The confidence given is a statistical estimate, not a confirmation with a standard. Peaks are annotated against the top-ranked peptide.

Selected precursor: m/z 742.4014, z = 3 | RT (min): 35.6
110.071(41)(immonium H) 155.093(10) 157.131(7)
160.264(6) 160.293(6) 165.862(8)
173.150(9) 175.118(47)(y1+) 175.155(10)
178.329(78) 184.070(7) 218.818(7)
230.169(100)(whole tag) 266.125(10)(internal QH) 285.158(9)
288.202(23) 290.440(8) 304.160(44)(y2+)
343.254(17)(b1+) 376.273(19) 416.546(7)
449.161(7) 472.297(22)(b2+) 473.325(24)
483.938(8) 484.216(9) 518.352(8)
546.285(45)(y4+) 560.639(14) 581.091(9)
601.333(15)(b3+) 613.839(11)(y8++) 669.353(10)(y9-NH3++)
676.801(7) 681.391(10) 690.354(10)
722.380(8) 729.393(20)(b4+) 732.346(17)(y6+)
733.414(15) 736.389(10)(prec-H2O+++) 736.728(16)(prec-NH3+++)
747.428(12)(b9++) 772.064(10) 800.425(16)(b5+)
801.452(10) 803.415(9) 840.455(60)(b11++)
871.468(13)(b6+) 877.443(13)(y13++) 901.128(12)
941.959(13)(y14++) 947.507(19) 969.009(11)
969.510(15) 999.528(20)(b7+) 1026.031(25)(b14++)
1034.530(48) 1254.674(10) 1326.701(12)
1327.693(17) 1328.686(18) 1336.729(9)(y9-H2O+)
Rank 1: [TMT6plex]-LEEQAAQHK[TMT6plex]ADIEER (99%)
Formula: C89[13C]8H159N25[15N]2O32
Monoisotopic mass: 2224.1854 Da
Explained intensity: 53%
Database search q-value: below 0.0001
Precursor neutral mass: 2224.182 Da
Residues whose order the peaks leave open: H8-K9, A10-D11, I12-E13

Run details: The sample is from Homo sapiens. Conditions of this sample: material: cultured cells. enzyme=trypsin. MS instrument: Orbitrap Fusion Lumos | fragmentation: HCD.